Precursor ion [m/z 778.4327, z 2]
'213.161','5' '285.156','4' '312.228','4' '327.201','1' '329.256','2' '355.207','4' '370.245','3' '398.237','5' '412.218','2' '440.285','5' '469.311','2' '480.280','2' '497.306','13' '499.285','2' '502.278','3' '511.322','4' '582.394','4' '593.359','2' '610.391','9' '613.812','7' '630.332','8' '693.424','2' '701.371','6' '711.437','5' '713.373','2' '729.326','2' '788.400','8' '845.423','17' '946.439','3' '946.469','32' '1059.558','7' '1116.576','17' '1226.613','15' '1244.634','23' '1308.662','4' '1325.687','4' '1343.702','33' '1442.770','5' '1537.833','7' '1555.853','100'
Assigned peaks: 355.207 y3 +HAK, 502.278 y4 +F, 630.332 y6 +GA, 701.371 y7 +A, 788.400 y8 +S, 845.423 y9 +G, 946.469 y10 +T, 1059.558 y11 +I, 1116.576 y12 +G, 1244.634 y13 +Q, 1343.702 y14 +V, 1442.770 y15 +V, 213.161 b2 +LV, 312.228 b3 +V, 440.285 b4 +Q, 497.306 b5 +G, 610.391 b6 +I, 711.437 b7 +T, 1226.613 y13-H2O, 613.812 y13-H2O 2+, 1325.687 y14-H2O, 713.373 y15-NH3 2+, 480.280 b5-NH3, 593.359 b6-NH3, 693.424 b7-H2O, 469.311 a5, 582.394 a6, 1555.853 prec, 285.156 internal VQG, 327.201 internal VVQ, 398.237 internal VQGI
Peptide call: LVVQGITGSAGAFHAK, confident, 99%
Mods: none | Chemical formula: C70H114N20O20 | Matched intensity: 93% | Bonds covered: 12 of 15 | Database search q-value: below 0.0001 | From protein: Succinate--CoA ligase [ADP-forming] subunit alpha (sucD, B2UMH4) | Taxon: Akkermansia muciniphila

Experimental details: The sample derives from Akkermansia muciniphila ATCC BAA-835. Conditions of this sample: strain: ATCC BAA-835; treatment: monoculture; medium: BHI base medium; material: cell pellet; time: 24 h. Enzymatic digestion was performed using trypsin. For these measurements the instrument was timsTOF Pro.